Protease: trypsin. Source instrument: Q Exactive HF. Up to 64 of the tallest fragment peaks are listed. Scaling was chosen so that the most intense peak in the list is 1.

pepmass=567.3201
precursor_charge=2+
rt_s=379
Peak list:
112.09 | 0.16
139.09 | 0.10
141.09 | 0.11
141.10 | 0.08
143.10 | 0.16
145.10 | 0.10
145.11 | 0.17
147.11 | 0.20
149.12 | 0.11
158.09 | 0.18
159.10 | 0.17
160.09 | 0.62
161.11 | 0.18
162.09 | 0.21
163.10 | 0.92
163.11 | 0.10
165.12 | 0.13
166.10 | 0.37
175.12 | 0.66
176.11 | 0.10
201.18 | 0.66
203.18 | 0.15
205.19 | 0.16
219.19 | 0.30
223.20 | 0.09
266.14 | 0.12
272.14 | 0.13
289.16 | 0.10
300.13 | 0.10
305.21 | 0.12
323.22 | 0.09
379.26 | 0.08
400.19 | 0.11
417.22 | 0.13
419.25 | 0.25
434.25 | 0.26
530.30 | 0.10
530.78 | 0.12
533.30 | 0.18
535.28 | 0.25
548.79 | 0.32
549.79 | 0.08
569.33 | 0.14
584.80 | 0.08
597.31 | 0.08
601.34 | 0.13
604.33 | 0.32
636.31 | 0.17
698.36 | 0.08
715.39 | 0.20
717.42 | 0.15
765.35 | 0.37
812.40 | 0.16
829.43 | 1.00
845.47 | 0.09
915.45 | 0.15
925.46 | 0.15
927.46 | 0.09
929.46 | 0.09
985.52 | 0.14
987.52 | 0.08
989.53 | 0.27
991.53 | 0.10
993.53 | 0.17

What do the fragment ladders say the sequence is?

The neutral mass is 1132.626 Da for the 2+ precursor at m/z 567.3201.

Stepping through the y ions from the C-terminus, beginning from water plus a proton (19.018):
y1 175.12: +156.10 = R
y2 289.16: +114.04 = N
y3 417.22: +128.06 = Q
y4 530.30: +113.08 = L/I
y5 601.34: +71.04 = A
y6 715.39: +114.05 = N
Final y -> MH+: 418.24 = N with the terminal +304.21

For the b series, read from the N-terminus and start from a proton (1.007):
b1 419.25: +418.24 = N with the terminal +304.21
b2 533.30: +114.05 = N
b3 604.33: +71.03 = A
b4 717.42: +113.09 = L/I
b5 845.47: +128.05 = Q
Going from the last b ion to the whole peptide (MH+ minus water): 270.15 = maybe N + R; order not shown

Peptide: (+304.21)-NNAIQNR | calculated mass: 1132.626 Da. These steps cannot tell L from I.

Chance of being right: 99%
Annotated peaks:
mz,ion
112.09,imm R-NH3
158.09,y1-NH3
175.12,y1
272.14,y2-NH3
289.16,y2
305.21,whole tag
400.19,y3-NH3
417.22,y3
419.25,b1
530.30,y4
533.30,b2
601.34,y5
604.33,b3
698.36,y6-NH3
715.39,y6
717.42,b4
845.47,b5